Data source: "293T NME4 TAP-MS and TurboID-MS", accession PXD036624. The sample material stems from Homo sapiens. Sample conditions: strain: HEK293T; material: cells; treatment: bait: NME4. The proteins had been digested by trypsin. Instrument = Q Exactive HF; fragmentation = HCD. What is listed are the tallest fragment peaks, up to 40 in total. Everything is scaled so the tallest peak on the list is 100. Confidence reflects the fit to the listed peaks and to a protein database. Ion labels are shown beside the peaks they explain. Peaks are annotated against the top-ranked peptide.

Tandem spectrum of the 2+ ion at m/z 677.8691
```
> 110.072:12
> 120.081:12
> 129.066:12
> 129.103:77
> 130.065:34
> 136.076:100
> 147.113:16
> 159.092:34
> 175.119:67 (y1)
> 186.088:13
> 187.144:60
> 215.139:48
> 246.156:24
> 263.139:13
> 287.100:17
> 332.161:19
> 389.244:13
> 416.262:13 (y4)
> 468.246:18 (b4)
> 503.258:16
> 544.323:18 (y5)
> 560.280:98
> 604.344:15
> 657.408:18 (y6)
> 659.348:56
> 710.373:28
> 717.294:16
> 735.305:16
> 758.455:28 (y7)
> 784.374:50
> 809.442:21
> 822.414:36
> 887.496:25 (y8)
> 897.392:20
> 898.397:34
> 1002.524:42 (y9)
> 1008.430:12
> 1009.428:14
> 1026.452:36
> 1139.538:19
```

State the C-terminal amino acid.
That is arginine (R).

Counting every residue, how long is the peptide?
It has 12 residues.

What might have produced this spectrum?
{"(pyro)-QIKDETLQAAVR": "99%"}

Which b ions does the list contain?
b4.

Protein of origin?
Calcium-independent phospholipase A2-gamma (PNPLA8, Q9NP80), residues 414 to 425.